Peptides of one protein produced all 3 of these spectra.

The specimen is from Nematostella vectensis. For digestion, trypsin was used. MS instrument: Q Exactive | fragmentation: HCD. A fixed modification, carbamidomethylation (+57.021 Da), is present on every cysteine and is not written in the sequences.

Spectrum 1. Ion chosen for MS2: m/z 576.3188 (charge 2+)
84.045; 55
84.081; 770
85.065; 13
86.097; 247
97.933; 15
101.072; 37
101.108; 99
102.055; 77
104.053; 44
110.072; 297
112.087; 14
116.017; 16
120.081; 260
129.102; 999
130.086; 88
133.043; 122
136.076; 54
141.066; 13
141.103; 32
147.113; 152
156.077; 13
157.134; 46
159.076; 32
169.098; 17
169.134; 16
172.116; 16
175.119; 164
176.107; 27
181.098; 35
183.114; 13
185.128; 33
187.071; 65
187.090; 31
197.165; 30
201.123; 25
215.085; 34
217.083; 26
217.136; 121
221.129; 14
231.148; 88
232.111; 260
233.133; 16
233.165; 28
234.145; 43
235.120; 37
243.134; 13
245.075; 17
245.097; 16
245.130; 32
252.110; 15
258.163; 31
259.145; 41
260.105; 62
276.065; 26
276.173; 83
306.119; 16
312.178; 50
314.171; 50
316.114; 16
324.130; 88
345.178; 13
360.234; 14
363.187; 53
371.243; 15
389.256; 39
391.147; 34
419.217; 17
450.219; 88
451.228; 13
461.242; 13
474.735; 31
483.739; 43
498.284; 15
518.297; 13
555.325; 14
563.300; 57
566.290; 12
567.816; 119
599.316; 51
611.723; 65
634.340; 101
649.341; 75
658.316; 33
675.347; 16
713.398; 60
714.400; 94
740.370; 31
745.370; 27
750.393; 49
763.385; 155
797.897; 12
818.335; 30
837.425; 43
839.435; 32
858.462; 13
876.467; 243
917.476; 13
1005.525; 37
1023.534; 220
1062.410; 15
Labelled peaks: 147.113 y1+; 363.187 y3+; 450.219 y4+; 563.300 y5+; 634.340 y6+; 763.385 y7+; 1023.534 y9+; 276.173 b2+; 389.256 b3+; 518.297 b4+; 1005.525 b9+; 129.102 y1-H2O+; 130.086 y1-NH3+; 345.178 y3-H2O+; 745.370 y7-H2O+; 258.163 b2-H2O+; 259.145 b2-NH3+; 371.243 b3-H2O+; 101.108 a1+; 314.171 internal-IEA; 461.242 internal-FIEA; 84.045 imm(E-H2O); 84.081 imm(K-NH3); 86.097 imm(L/I); 102.055 imm(E); 120.081 imm(F)
Shortlist:
- KFIEALSSEK - 0.99

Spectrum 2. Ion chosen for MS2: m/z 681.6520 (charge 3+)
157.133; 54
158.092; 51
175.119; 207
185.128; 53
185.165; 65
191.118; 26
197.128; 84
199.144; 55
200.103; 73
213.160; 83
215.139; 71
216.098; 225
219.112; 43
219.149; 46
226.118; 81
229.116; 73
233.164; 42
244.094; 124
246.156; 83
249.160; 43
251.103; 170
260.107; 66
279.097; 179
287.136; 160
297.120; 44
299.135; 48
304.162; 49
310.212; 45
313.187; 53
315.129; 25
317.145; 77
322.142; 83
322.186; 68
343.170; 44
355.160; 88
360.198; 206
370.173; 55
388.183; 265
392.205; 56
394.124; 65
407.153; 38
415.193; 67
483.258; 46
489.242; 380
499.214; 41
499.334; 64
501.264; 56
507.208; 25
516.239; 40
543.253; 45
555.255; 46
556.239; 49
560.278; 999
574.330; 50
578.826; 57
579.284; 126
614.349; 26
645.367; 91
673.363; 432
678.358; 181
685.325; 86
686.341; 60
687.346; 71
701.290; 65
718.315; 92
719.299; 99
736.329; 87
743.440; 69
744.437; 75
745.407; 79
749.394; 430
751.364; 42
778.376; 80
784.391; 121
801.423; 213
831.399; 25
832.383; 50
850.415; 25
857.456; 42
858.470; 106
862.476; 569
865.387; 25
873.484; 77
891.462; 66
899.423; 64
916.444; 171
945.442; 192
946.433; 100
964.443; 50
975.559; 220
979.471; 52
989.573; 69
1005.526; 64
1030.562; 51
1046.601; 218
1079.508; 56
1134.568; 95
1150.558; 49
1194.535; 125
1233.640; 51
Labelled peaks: 175.119 y1+; 246.156 y2+; 360.198 y3+; 489.242 y4+; 560.278 y5+; 673.363 y6+; 801.423 y7+; 916.444 y8+; 1079.508 y9+; 1194.535 y10+; 216.098 b2+; 287.136 b3+; 415.193 b4+; 516.239 b5+; 736.329 b7+; 964.443 b9+; 158.092 y1-NH3+; 343.170 y3-NH3+; 543.253 y5-NH3+; 784.391 y7-NH3+; 392.205 y7-H2O++; 899.423 y8-NH3+; 499.214 b5-NH3+; 555.255 b6-H2O+; 556.239 b6-NH3+; 718.315 b7-H2O+; 719.299 b7-NH3+; 831.399 b8-H2O+; 832.383 b8-NH3+; 946.433 b9-H2O+; 157.133 internal-LA-CO; 185.128 internal-LA; 200.103 internal-AQ; 229.116 internal-ID; 244.094 internal-DQ; 251.103 internal-DY-CO; 279.097 internal-DY; 297.120 internal-AEN-H2O; 313.187 internal-QLA; 315.129 internal-AEN; 322.142 internal-TGY; 394.124 internal-DYD; 407.153 internal-YDQ; 507.208 internal-IDYD
Shortlist:
- TNAQTGYIDYDQLAENAR - 0.99

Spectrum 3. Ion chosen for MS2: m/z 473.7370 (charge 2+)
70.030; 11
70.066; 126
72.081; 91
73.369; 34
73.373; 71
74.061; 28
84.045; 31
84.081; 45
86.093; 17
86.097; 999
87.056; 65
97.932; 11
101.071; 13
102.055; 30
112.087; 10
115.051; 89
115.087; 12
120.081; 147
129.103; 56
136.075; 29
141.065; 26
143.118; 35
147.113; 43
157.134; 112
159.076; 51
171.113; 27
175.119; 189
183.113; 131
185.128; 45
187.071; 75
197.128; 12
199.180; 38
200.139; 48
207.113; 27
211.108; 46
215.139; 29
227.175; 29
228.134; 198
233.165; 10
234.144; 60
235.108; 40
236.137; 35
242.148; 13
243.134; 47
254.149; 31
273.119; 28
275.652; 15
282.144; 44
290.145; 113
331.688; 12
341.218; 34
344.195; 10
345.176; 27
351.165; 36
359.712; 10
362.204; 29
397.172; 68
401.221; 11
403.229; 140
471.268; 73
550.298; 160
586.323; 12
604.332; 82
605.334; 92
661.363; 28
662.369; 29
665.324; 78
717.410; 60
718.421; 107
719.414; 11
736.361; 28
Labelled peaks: 175.119 y1+; 290.145 y2+; 403.229 y3+; 550.298 y4+; 275.652 y4++; 665.324 y5+; 736.361 y6+; 211.108 b2+; 282.144 b3+; 397.172 b4+; 273.119 y2-NH3+; 84.045 a1+; 183.113 a2+; 254.149 a3+; 143.118 internal-VA-CO; 159.076 internal-AD-CO; 171.113 internal-VA; 187.071 internal-AD; 72.081 imm(V); 86.097 imm(L/I); 101.071 imm(Q); 112.087 imm(R-NH3); 120.081 imm(F)
Shortlist:
- [Gln->pyro-Glu]-QVADFIDR - 0.99

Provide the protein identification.
Serine hydroxymethyltransferase (NEMVEDRAFT_v1g129467, A7SS63).

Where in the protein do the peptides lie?
TNAQTGYIDYDQLAENAR (164-181), QVADFIDR (409-416), KFIEALSSEK (434-443).

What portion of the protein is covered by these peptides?
The covered part amounts to 36 of 470 residues (8%).